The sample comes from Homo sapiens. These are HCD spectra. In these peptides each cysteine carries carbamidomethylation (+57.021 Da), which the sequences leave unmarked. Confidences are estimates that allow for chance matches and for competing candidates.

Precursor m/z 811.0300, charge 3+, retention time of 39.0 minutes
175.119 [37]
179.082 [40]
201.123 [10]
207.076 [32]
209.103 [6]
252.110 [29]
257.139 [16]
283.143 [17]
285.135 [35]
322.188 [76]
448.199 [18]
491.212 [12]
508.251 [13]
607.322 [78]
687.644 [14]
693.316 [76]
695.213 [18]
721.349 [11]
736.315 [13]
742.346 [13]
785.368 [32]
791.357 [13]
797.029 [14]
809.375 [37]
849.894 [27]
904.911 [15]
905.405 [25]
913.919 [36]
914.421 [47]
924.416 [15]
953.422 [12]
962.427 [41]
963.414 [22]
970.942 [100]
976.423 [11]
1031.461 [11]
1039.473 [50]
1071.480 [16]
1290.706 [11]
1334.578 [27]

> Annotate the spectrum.
175.119 (y1); 322.188 (y2); 508.251 (y4); 607.322 (y5); 809.375 (y7); 924.416 (y8); 1071.480 (y9); 785.368 (y13++); 849.894 (y14++); 913.919 (y15++); 970.942 (y16++); 1039.473 (y17++); 693.316 (y17+++); 207.076 (b1); 491.212 (b3); 962.427 (b15++); 904.911 (y15-H2O++); 905.405 (y15-NH3++); 953.422 (b15-H2O++); 179.082 (a1); 252.110 (int. HN); 257.139 (int. FH-CO); 285.135 (int. FH); 914.421 (y15++ 13C)

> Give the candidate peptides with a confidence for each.
[+43.0058]-YFHNQEENVRFDSDVGEFR (secure)